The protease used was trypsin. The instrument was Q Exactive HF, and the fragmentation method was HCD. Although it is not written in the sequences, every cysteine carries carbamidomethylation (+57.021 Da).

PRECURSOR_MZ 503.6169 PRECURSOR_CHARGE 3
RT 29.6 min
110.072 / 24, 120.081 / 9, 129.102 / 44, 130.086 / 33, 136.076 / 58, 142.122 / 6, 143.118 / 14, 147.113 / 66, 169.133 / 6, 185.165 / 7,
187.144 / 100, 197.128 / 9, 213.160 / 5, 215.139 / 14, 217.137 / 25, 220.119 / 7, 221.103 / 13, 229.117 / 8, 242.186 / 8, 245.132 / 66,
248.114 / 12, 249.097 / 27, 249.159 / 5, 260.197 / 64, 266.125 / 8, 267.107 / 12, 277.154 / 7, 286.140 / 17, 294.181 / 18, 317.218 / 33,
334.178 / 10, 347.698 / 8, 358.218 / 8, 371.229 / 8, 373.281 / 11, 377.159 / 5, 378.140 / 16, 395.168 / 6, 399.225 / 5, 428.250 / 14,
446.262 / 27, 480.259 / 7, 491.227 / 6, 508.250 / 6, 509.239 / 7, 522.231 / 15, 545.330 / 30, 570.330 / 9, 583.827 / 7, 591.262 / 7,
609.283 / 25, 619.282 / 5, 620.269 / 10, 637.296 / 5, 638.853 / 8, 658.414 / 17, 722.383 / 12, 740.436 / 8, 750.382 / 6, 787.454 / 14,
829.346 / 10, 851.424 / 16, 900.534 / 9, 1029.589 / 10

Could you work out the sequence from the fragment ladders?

The uncharged mass of the precursor at m/z 503.6169 (3+) is 1507.829 Da.

In the y series, reading runs from the C-terminus and begins at water plus a proton (19.018):
y1 147.113: +128.095 = K
y2 260.197: +113.084 = L/I
y3 317.218: +57.021 = G
y4 446.262: +129.044 = E
y5 545.330: +99.068 = V
y6 658.414: +113.084 = L/I
y7 787.454: +129.040 = E
y8 900.534: +113.080 = L/I
y9 1029.589: +129.055 = E
Subtracting the last y ion from MH+: 479.25 = a gap of unknown composition

With a proton (1.007) as the starting point, the b ladder from the N-terminus reads:
b2 215.139: +214.132 = maybe L/I + T; order not shown
b4 480.259: +265.120 = maybe H + Q; order not shown
b6 722.383: +242.124 = maybe E + L/I, or K + N; order not shown
b7 851.424: +129.041 = E

Partial sequence: <gap 214.132><gap 265.120>ELELVEGLK. L = Leu or Ile.

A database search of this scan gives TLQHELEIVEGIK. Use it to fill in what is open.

214.132 = TL (calculated 214.132)
265.120 = QH (calculated 265.117)
Calculated mass 1507.825 Da; observed 1507.829 Da.

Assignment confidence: 0.99
Assigned peaks: 110.072 (imm(H)) | 129.102 (y1-H2O) | 130.086 (y1-NH3) | 147.113 (y1) | 185.165 (internal IV-CO) | 187.144 (a2) | 197.128 (b2-H2O) | 213.160 (internal IV) | 215.139 (b2) | 229.117 (internal VE) | 242.186 (y2-H2O) | 249.097 (internal HE-H2O) | 260.197 (y2) | 266.125 (internal QH) | 267.107 (internal HE) | 286.140 (internal VEG) | 317.218 (y3) | 377.159 (internal QHE-H2O) | 395.168 (internal QHE) | 399.225 (internal IVEG) | 428.250 (y4-H2O) | 446.262 (y4) | 480.259 (b4) | 508.250 (internal LQHE) | 509.239 (internal HELE) | 545.330 (y5) | 583.827 (y10++) | 638.853 (y11-H2O++) | 658.414 (y6) | 722.383 (b6) | 787.454 (y7) | 851.424 (b7) | 900.534 (y8) | 1029.589 (y9)